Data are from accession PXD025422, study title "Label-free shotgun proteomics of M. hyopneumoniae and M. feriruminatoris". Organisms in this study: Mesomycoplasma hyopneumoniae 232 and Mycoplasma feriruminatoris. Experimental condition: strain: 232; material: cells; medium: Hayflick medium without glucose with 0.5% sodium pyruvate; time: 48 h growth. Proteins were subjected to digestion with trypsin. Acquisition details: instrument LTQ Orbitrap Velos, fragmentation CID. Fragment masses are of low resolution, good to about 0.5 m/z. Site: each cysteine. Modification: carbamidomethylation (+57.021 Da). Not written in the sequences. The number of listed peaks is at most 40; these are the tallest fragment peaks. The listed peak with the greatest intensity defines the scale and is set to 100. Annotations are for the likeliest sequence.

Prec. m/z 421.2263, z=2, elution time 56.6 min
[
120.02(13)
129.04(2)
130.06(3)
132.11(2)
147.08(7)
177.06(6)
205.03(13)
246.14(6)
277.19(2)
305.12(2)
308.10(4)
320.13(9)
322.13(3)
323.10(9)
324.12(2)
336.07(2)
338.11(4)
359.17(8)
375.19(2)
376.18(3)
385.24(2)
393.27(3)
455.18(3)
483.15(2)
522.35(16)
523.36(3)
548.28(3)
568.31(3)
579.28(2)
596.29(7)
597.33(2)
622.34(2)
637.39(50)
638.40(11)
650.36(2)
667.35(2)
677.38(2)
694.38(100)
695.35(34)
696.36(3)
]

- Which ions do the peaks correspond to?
  147.08 y1, 246.14 y2, 359.17 y3, 522.35 y4, 637.39 y5, 694.38 y6, 205.03 b2, 320.13 b3, 483.15 b4, 596.29 b5, 130.06 y1-NH3, 177.06 a2, 455.18 a4, 568.31 a5, 667.35 a6, 523.36 y4 13C, 597.33 b5 13C, 638.40 y5 13C

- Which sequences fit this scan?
  FGDYLVK
ID confidence: high
Other contenders: none found

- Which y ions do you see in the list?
  y1, y2, y3, y4, y5 and y6.